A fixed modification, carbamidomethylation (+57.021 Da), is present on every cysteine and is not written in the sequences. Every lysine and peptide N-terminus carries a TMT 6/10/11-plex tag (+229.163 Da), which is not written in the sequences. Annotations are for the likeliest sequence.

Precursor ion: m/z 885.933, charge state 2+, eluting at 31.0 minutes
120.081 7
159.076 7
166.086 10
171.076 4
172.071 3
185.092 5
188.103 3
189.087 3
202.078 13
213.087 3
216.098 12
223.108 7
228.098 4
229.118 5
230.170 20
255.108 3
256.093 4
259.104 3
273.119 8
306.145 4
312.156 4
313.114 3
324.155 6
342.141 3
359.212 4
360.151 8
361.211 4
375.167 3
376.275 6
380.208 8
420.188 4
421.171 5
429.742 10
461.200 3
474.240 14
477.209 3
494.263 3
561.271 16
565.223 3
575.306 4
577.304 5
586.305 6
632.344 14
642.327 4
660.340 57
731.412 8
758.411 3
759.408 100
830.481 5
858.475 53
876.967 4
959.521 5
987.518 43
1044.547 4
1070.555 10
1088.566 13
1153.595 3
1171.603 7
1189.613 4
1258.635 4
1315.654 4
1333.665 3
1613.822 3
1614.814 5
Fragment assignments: y1 +F (166.086), y2 +G (223.108), y3 +T (324.155), b1 +E (359.212), b2 +D (474.240), b3 +S (561.271), b4 +V (660.340), b5 +V (759.408), b6 +V (858.475), b7 +E (987.518), b8 +T (1088.566), b9 +T (1189.613), b11 +SG (1333.665), y3-18 (306.145), y4-18 (420.188), y4-17 (421.171), y5-18 (477.209), y6-17 (565.223), b4-18 (642.327), b8-18 (1070.555), b9-18 (1171.603), b10-18 (1258.635), b11-18 (1315.654), a4 (632.344), a5 (731.412), a6 (830.481), a7 (959.521), internal TG (159.076), internal TS-18 (171.076), internal GN (172.071), internal NT-28 (188.103), internal TS (189.087), internal NT (216.098), internal VE (229.118), internal GNT-18 (255.108), internal SGN (259.104), internal GNT (273.119), internal TSGN (360.151), F immonium (120.081), tag ion (230.170)
Peptide candidates:
1. EDSVVVETTSGNTGF (confident, 99%)
Modifications: only the fixed ones
Formula: C72[13C]4H120N17[15N]O30
Intensity explained: 82%
Peptide ends: one end was not made by the enzyme

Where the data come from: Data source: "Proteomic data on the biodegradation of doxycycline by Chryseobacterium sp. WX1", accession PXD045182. This sample is of Chryseobacterium sp. P567 origin. A doxycycline-degrading bacterium, Chryseobacterium sp. WX1, was studied to understand the molecular basis of doxycycline degradation. Cells were grown in triplicate in degradation medium with or without doxycycline (50 mg/L) for 24 h, and proteomes were compared by TMT-labelled quantitative proteomics, with the pooled TMT sample fractionated into 14 runs. Conditions of this sample: strain: WX1; material: cells; time: 24 h; medium: doxycycline degradation medium. The proteins had been digested by trypsin. Acquisition details: instrument Orbitrap Exploris 480, fragmentation HCD.